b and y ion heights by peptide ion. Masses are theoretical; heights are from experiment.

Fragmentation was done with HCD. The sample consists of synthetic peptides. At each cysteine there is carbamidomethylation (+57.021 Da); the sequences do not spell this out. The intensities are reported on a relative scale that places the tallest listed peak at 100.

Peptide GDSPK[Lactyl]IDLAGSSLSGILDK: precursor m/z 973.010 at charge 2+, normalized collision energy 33
147.113 15 y1
173.056 4 b2
260.088 5 b3
262.140 25 y2
357.140 3 b4
375.224 41 y3
488.308 7 y4
545.329 25 y5
557.257 26 b5
632.361 38 y6
670.341 12 b6
745.445 10 y7
785.368 6 b7
832.477 14 y8
843.470 35 y16^2+
919.509 17 y9
969.489 3 b9
976.531 86 y10
1047.568 65 y11
1160.652 44 y12
1275.679 100 y13
1388.763 53 y14
1588.879 6 y15

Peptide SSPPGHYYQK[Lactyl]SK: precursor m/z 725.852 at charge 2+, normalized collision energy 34
147.113 6 y1
234.145 16 y2
434.261 9 y3
590.293 33 y9^2+
638.820 100 y10^2+
725.383 7 y5
726.321 11 b7
888.446 15 y6
1025.505 11 y7
1082.526 11 y8
1179.579 38 y9

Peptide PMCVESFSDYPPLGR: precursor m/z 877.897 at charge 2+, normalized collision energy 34
175.119 66 y1
229.101 37 b2
232.140 14 y2
389.131 54 b3
442.277 18 y4
488.200 15 b4
539.330 79 y5
617.242 9 b5
702.393 100 y6
817.420 16 y7
904.452 37 y8
1051.521 30 y9
1138.553 68 y10
1267.595 72 y11
1366.664 30 y12
1526.694 28 y13